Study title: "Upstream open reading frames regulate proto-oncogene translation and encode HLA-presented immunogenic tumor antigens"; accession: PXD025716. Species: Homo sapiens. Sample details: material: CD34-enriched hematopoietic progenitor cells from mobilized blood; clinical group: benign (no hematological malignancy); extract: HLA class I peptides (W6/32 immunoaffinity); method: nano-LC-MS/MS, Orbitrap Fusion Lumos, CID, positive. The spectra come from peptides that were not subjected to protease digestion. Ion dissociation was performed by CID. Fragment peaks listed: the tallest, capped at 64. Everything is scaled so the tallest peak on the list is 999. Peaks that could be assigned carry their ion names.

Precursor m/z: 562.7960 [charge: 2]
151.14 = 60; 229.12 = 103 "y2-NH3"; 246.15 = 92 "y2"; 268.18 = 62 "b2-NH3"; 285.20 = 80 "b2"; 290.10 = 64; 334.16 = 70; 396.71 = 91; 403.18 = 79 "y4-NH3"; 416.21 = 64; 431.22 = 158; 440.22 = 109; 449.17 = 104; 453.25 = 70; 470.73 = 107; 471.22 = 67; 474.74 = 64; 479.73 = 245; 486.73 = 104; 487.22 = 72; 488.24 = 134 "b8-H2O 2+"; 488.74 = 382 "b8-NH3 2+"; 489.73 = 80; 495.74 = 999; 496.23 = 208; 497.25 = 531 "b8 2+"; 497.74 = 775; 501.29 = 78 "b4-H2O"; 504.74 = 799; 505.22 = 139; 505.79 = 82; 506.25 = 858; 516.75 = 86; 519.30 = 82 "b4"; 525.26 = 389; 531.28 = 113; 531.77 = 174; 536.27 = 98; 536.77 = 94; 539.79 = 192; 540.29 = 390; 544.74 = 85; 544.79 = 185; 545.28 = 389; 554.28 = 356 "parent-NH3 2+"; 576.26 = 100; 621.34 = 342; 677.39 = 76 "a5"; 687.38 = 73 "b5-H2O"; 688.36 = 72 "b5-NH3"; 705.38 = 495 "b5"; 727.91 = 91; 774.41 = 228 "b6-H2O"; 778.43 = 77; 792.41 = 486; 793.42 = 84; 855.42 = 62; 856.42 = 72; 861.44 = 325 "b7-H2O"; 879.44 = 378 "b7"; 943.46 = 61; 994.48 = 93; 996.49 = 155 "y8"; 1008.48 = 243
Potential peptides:
1. KRFSWSSNL	0.99
Elemental formula: C51H77N15O14
Calculated monoisotopic mass: 1123.5774 Da
Matched intensity: 29%
Organism: Homo sapiens
Observed mass: 1123.577 Da
Looks chimeric with: HIADLAGNSEV (2+), giving y3 334.16, y5 505.22, y6 576.26, b6 621.34, b8 792.41, b10 1008.48